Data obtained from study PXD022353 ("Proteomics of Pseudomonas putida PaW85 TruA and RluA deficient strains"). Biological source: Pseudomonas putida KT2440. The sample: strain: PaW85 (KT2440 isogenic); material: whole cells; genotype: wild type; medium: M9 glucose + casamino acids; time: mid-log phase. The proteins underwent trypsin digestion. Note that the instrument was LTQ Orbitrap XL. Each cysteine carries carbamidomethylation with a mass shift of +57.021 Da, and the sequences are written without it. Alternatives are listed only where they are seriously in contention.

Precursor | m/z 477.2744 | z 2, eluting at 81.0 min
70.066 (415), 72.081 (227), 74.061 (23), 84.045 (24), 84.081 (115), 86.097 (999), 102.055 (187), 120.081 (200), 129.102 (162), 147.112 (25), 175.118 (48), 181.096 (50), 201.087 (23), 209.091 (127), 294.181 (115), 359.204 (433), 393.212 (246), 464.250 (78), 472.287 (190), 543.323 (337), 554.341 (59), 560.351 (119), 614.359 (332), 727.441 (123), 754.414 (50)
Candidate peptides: {"EPIAAIPSR": "99%"}
PTMs: none; Chemical formula: C42H72N12O13; Theoretical neutral mass: 952.5342 Da; Share of listed intensity explained: 75%; Backbone bonds with an ion: 6 of 8; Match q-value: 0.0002
Peaks accounted for:
imm. P	70.066
imm. E-H2O	84.045
imm. L/I	86.097
a(1)	102.055
y(1)	175.118
b(2)-H2O	209.091
y(3)	359.204
b(4)-H2O	393.212
b(5)-H2O	464.250
y(4)	472.287
y(5)	543.323
y(6)	614.359
y(7)	727.441